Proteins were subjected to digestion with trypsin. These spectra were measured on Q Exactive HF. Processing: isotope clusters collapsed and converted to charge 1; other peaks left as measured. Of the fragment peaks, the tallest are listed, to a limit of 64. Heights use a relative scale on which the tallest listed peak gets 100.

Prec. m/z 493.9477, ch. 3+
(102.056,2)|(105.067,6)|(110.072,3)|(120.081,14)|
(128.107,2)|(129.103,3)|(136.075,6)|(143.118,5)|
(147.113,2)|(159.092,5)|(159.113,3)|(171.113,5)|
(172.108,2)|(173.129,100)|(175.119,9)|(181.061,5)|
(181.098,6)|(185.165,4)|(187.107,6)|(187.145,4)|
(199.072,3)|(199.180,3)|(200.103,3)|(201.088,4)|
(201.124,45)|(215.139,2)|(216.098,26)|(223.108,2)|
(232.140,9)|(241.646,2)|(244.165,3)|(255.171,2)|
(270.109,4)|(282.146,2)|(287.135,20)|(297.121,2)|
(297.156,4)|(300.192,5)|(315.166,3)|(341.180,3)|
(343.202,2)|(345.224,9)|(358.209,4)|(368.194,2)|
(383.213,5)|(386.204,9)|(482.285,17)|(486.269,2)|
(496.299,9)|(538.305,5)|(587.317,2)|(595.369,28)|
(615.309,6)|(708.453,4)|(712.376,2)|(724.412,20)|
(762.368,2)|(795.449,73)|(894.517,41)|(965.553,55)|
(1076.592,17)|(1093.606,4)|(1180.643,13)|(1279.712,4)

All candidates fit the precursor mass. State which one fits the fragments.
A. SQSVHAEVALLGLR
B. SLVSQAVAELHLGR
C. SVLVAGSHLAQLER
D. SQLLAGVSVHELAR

B - SLVSQAVAELHLGR.

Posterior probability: 99%
Explained peaks: a2 173.129 | y7 795.449 | y9 965.553 | b2 201.124 | y8 894.517 | y5 595.369 | SQ internal 216.098 | y6 724.412 | SQA internal 287.135 | y10-NH3 1076.592 | y4 482.285 | y11 1180.643 | y2 232.140 | y3 345.224 | VSQA internal 386.204 | y1 175.119 | VS internal 187.107 | AV internal 171.113 | y10-H2O++ 538.305 | AV-CO internal 143.118 | b3 300.192 | y10 1093.606 | VSQ-H2O internal 297.156 | AE internal 201.088 | y12 1279.712 | immonium H 110.072 | QA internal 200.103 | VS-CO internal 159.113 | VSQ internal 315.166 | y4++ 241.646 | immonium E 102.056 | QA-CO internal 172.108